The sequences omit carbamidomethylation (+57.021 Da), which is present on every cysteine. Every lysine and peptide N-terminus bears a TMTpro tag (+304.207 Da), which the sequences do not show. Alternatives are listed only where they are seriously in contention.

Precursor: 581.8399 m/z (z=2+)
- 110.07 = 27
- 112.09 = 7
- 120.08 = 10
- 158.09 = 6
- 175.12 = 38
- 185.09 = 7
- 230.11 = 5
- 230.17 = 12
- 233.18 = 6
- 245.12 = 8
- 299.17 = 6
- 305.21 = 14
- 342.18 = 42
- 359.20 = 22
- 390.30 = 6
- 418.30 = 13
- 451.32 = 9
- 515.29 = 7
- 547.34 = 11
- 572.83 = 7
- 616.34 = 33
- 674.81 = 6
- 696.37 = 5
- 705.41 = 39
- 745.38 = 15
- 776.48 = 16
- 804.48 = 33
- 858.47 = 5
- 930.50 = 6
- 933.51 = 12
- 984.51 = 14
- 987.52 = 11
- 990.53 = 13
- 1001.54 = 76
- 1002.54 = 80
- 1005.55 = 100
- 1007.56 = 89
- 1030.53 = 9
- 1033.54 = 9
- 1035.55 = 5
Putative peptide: LETGVPSR, probability 99%
Mods: only the fixed ones; Molecular formula: C44[13C]7H88N12[15N]2O16; Precursor mass error: -2.2 ppm; Intensity explained: 38%; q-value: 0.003; Organism: Homo sapiens; Observed mass: 1161.665 Da; Order not shown by the fragments: P6-S7
Peak identities: 112.09 Imm-R-NH3, 158.09 y1-NH3, 175.12 y1, 245.12 y2-NH3, 305.21 cleaved tag, 342.18 y3-NH3, 359.20 y3, 390.30 a1, 418.30 b1, 515.29 y5, 547.34 b2, 572.83 parent-H2O²⁺, 616.34 y6, 705.41 b4, 745.38 y7, 776.48 a5, 804.48 b5

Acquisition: The sample originates from Homo sapiens. The protease used was trypsin. Precursors were fragmented using HCD; instrument: Orbitrap Exploris 480.